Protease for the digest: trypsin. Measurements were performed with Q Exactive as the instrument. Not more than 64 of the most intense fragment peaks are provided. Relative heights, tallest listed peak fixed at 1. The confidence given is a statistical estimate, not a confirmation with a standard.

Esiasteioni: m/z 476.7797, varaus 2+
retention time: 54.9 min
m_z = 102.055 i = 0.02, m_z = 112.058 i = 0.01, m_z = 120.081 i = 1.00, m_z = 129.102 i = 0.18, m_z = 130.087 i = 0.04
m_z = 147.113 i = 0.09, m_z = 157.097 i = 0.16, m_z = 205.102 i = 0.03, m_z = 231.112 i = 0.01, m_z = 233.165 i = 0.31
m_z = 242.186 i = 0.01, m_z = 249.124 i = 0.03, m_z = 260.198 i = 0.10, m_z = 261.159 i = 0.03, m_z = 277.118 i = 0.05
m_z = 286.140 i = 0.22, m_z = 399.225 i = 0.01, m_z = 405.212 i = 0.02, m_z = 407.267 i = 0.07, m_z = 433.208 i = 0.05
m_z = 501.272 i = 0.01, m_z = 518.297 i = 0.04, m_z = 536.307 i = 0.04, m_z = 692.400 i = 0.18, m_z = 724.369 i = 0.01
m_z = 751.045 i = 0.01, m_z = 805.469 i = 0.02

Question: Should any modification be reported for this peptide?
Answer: None.

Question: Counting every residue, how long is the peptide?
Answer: 8 residues.

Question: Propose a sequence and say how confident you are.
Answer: FIGVEFLK
Assignment confidence: 0.99

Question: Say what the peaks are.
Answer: 147.113 [y1], 260.198 [y2], 407.267 [y3], 536.307 [y4], 692.400 [y6], 261.159 [b2], 129.102 [y1-18], 130.087 [y1-17], 242.186 [y2-18], 518.297 [y4-18], 233.165 [a2], 157.097 [internal GV], 249.124 [internal EF-28], 277.118 [internal EF], 286.140 [internal GVE], 399.225 [internal IGVE], 433.208 [internal GVEF], 102.055 [immonium E], 120.081 [immonium F]

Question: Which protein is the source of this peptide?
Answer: Aminoglycoside phosphotransferase domain-containing protein (TPE_1761, S5ZVD0, Treponema pedis), residues 476 to 483.